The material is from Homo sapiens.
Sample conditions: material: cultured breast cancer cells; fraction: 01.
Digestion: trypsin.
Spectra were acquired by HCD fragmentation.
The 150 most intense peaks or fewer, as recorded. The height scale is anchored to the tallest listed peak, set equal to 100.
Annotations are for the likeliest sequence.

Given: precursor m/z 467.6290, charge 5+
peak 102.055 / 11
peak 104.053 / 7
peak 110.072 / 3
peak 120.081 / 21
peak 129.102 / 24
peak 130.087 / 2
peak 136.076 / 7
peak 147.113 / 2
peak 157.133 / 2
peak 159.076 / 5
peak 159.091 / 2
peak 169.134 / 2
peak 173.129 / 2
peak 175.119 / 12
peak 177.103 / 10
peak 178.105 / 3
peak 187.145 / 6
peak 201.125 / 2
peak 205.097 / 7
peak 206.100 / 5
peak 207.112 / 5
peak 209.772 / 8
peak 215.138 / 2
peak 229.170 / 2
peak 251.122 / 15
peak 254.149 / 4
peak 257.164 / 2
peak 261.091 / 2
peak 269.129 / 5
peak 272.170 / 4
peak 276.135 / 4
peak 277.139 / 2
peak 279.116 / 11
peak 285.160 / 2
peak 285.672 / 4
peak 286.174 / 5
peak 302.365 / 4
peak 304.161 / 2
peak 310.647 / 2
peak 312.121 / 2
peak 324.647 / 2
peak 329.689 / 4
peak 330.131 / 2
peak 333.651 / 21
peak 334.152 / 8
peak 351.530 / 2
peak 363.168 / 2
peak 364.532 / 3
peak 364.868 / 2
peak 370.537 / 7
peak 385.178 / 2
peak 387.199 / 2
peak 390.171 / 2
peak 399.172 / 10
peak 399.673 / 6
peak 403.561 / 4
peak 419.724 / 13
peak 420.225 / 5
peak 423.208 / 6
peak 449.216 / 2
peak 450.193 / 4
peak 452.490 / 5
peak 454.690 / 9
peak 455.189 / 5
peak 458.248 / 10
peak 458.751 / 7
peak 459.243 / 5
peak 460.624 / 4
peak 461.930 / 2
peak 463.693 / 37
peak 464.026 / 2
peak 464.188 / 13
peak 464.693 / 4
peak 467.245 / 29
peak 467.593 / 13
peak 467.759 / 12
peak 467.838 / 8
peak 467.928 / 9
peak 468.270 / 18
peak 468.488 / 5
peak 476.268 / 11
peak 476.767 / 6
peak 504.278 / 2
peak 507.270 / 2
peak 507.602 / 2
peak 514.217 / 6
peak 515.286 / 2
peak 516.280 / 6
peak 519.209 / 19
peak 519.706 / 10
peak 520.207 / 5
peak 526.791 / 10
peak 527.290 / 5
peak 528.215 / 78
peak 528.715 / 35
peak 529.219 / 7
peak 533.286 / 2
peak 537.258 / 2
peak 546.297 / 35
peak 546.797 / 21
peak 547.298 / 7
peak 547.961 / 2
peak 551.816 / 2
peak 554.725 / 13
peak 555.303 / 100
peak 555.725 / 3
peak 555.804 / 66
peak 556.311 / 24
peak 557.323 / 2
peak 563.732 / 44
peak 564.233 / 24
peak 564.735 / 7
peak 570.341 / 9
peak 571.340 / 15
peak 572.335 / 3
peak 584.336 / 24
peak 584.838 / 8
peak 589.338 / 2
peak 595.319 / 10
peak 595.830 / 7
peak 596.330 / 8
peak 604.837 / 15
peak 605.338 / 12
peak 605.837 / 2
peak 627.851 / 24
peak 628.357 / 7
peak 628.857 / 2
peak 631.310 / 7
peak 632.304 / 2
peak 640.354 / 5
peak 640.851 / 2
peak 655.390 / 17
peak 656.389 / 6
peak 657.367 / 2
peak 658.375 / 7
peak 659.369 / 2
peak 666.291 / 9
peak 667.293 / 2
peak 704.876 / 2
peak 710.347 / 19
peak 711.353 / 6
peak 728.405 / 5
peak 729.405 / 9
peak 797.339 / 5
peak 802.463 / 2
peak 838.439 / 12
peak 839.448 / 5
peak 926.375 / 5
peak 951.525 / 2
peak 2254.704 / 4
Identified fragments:
  102.06 a1
  104.05 imm. M
  110.07 imm. H
  136.08 imm. Y
  159.08 internal GT
  175.12 y1
  187.15 internal TI-CO
  215.14 internal TI
  261.09 internal EM
  269.13 b4++
  304.16 y2
  312.12 internal EEA-H2O
  324.65 b5-H2O++
  330.13 internal EEA
  333.65 b5++
  334.15 b5++ isotope
  351.53 y8+++
  370.54 y9+++
  390.17 b6-H2O++
  399.17 b6++
  399.67 b6++ isotope
  403.56 y10+++
  419.72 y6++
  420.23 y6++ isotope
  423.21 b3
  449.22 y3-H2O
  450.19 y3-NH3
  454.69 b7-H2O++
  455.19 b7-H2O++ isotope
  463.69 b7++
  476.27 y7++
  476.77 y7++ isotope
  519.21 b8-H2O++
  519.71 b8-H2O++ isotope
  520.21 b8-H2O++ 2nd isotope
  526.79 y8++
  527.29 y8++ isotope
  528.22 b8++
  528.72 b8++ isotope
  529.22 b8++ 2nd isotope
  537.26 b4
  546.30 y9-H2O++
  546.80 y9-H2O++ isotope
  547.30 y9-H2O++ 2nd isotope
  554.73 b9-H2O++
  555.30 y9++
  555.80 y9++ isotope
  563.73 b9++
  564.23 b9++ isotope
  564.74 b9++ 2nd isotope
  595.32 y4
  595.83 y10-H2O++
  596.33 y10-NH3++
  604.84 y10++
  605.34 y10++ isotope
  605.84 y10++ 2nd isotope
  640.35 y11++
  640.85 y11++ isotope
  666.29 b5
  667.29 b5 isotope
  704.88 y12++
  710.35 y5
  711.35 y5 isotope
  797.34 b6
  838.44 y6
  839.45 y6 isotope
  926.38 b7
  951.53 y7
Top hit: ERHNEMEEAVGTIKDKYER [99%]
Calculated monoisotopic mass: 2333.1070 Da; Matched intensity: 61%; Cleavages seen: 15 of 18; Source protein: Serine/threonine-protein kinase MRCK beta (CDC42BPB, Q9Y5S2); Position in protein: 746-764; Taxon: Homo sapiens; Precursor neutral mass: 2333.109 Da
Likely co-fragmented peptide: GFASPLGAGR (2+), giving b2 205.10, b3 276.14, b4 363.17, y7 657.37, y8 728.41